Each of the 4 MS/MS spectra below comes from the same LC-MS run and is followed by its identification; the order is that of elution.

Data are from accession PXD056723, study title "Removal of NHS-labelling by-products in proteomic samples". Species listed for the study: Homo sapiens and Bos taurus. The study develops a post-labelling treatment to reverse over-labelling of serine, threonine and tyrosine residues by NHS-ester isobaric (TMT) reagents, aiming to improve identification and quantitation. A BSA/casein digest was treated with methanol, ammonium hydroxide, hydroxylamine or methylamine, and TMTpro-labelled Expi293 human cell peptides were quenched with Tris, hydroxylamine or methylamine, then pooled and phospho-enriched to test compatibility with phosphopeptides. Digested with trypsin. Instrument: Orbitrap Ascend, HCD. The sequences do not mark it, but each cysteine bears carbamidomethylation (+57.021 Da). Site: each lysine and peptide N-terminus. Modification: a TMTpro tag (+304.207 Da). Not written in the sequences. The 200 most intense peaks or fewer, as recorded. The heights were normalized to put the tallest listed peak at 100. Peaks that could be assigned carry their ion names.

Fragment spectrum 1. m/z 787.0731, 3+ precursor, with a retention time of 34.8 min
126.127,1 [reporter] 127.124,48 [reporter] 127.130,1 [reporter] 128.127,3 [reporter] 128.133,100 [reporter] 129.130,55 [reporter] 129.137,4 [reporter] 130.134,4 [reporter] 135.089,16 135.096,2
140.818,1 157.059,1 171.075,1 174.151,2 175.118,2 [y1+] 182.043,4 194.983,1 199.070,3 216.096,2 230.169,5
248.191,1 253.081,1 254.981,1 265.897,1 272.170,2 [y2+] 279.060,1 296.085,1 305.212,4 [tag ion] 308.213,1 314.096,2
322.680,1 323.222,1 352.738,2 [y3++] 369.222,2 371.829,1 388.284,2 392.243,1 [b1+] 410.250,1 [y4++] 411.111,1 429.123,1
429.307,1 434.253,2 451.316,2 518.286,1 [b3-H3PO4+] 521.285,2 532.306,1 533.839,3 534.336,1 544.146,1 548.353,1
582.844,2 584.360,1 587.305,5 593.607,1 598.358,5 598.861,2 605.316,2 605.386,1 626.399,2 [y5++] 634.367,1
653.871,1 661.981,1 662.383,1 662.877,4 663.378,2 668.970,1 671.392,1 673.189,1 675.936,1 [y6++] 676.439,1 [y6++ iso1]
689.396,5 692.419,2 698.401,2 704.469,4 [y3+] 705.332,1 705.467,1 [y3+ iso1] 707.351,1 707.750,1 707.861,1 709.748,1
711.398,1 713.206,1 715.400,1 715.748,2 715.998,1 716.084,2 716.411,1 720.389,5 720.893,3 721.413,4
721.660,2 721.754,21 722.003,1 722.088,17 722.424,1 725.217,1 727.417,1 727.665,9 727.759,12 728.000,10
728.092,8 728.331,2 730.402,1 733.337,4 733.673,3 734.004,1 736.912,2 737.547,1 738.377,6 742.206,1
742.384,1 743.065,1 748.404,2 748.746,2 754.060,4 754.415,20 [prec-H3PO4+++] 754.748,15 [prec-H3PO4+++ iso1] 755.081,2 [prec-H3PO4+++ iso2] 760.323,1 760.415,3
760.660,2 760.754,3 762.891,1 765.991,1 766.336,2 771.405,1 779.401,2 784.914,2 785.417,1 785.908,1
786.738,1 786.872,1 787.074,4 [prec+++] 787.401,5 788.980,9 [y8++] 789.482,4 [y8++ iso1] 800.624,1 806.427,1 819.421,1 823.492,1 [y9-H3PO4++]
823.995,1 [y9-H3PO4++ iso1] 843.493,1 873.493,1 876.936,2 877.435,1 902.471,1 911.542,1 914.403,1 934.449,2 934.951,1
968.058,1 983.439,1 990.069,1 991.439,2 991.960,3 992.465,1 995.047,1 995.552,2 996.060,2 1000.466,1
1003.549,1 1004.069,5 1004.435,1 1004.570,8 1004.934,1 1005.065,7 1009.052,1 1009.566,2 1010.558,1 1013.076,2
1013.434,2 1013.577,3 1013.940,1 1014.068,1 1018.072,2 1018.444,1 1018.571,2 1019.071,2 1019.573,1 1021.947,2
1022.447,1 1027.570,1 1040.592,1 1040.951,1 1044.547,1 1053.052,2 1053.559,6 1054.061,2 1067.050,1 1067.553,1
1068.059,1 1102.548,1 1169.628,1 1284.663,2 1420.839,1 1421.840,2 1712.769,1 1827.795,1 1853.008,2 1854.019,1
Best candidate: SGS[+79.9663]S[+79.9663]PEVKDKPR - very likely
Taxon: Homo sapiens
Precursor neutral mass: 2358.197 Da

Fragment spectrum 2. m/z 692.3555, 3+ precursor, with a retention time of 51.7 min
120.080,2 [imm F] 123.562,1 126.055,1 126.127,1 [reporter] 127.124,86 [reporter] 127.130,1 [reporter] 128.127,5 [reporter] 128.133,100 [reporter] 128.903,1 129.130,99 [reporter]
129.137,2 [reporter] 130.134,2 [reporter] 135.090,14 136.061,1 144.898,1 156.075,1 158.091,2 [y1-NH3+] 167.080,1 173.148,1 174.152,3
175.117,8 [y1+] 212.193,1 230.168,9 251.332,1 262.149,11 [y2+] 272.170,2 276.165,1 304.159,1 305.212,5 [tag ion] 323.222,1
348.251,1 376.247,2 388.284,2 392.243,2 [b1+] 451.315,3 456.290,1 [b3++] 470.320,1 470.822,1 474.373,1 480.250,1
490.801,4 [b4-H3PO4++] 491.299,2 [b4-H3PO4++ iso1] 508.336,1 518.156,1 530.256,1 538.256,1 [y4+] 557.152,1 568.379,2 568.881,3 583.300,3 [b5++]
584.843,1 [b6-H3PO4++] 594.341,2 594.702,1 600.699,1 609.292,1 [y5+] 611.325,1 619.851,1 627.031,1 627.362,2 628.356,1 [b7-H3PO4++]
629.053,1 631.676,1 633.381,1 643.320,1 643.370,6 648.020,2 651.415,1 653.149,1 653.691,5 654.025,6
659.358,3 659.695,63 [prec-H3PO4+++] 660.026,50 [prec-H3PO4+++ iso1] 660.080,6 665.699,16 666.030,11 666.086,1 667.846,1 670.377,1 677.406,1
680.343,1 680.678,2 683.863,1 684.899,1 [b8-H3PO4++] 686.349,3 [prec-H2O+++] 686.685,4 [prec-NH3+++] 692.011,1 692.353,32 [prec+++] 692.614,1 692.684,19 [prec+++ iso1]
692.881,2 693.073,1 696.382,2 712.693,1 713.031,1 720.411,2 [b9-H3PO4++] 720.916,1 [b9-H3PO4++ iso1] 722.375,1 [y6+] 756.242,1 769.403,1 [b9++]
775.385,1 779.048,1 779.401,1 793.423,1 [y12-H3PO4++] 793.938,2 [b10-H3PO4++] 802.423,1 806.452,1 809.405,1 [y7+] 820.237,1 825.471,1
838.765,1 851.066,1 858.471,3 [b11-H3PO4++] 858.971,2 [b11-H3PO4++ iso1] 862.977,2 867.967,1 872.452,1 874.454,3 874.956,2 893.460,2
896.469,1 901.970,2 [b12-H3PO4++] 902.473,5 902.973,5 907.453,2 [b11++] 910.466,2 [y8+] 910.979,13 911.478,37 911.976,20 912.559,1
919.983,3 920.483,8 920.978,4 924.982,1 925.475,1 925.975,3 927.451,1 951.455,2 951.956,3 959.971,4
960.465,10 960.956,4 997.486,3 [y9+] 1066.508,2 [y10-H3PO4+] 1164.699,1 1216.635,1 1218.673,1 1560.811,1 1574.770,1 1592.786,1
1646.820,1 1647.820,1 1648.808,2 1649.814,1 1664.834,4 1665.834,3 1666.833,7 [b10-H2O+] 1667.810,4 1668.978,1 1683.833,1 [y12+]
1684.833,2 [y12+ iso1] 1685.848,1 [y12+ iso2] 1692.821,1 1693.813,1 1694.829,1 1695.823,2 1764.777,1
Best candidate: SSKS[+79.9663]STSLAFESR - very likely
Precursor neutral mass: 2074.045 Da

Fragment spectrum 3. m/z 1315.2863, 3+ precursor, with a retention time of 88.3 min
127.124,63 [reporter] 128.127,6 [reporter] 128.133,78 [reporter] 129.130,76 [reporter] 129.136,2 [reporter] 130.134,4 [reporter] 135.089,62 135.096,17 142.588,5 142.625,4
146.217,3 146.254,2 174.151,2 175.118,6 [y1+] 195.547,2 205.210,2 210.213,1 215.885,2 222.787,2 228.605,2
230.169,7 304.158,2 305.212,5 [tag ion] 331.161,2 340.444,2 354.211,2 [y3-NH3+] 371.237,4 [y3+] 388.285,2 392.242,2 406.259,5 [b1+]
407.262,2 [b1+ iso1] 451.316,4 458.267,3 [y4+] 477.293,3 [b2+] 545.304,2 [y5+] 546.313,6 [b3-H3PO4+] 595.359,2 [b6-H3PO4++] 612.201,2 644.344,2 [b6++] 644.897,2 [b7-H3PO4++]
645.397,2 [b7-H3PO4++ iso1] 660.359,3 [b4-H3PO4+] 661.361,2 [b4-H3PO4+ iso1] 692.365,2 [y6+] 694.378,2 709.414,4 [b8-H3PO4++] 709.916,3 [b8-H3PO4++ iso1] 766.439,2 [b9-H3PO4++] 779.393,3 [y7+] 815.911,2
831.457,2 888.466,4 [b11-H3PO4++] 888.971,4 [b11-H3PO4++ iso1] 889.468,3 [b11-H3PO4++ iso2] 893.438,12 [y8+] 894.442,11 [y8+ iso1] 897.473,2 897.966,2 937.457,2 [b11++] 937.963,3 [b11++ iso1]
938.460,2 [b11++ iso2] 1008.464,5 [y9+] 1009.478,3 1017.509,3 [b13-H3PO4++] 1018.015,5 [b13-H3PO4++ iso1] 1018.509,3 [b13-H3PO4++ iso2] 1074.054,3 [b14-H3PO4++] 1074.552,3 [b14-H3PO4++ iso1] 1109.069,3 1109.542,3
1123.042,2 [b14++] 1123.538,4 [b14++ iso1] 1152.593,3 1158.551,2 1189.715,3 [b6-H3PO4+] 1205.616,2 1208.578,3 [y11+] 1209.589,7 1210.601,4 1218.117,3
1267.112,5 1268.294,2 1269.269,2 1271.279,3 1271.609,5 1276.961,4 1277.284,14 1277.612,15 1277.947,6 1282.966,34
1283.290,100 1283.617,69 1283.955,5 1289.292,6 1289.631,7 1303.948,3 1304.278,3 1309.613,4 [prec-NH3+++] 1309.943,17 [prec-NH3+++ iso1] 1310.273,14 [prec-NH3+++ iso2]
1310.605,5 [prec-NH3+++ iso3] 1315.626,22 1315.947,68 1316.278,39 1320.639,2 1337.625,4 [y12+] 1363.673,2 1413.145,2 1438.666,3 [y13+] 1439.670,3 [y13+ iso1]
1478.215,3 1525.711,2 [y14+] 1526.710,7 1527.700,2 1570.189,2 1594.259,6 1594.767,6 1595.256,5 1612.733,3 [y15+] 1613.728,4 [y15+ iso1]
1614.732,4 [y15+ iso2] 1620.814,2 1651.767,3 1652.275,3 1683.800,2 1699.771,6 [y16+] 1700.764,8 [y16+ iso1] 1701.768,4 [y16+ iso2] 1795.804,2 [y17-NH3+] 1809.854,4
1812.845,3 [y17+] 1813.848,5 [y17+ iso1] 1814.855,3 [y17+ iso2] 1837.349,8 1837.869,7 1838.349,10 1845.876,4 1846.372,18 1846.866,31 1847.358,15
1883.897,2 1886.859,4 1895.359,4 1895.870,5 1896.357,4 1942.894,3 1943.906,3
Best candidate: TAS[+79.9663]NPKVENEDEELSSSTESIDNSFSSPVR - near certain
Precursor neutral mass: 3942.837 Da

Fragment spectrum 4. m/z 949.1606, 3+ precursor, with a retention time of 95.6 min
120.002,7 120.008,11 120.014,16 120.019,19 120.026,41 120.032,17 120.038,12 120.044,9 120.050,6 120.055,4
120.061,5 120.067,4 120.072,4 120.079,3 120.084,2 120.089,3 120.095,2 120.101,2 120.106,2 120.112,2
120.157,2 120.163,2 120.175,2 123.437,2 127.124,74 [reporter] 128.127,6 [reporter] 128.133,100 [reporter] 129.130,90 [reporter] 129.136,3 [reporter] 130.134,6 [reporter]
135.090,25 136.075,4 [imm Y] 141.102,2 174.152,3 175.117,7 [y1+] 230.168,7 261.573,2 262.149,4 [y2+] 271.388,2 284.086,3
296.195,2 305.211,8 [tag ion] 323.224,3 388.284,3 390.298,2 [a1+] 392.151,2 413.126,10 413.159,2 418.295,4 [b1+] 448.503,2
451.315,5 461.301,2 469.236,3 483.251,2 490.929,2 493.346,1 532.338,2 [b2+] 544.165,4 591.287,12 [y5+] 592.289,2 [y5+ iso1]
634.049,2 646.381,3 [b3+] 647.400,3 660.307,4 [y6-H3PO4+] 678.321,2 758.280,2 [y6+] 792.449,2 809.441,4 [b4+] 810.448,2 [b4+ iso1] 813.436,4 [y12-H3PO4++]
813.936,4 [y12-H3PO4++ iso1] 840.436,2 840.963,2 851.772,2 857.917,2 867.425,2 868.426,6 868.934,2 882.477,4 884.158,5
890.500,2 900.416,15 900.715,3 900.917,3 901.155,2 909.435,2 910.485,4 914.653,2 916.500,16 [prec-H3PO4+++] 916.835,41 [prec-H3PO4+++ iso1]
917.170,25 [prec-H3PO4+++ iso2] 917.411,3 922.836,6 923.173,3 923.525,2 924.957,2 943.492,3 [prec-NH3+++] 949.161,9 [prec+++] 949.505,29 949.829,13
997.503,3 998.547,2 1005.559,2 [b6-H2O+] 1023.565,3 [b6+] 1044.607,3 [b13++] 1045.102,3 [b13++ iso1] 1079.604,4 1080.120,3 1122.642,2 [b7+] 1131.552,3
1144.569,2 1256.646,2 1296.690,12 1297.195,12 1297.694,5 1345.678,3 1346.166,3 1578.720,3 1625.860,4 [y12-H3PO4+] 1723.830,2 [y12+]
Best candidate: INNYLTVPAHKLDS[+79.9663]PTMSR - near certain
Taxon: Homo sapiens
Precursor neutral mass: 2844.460 Da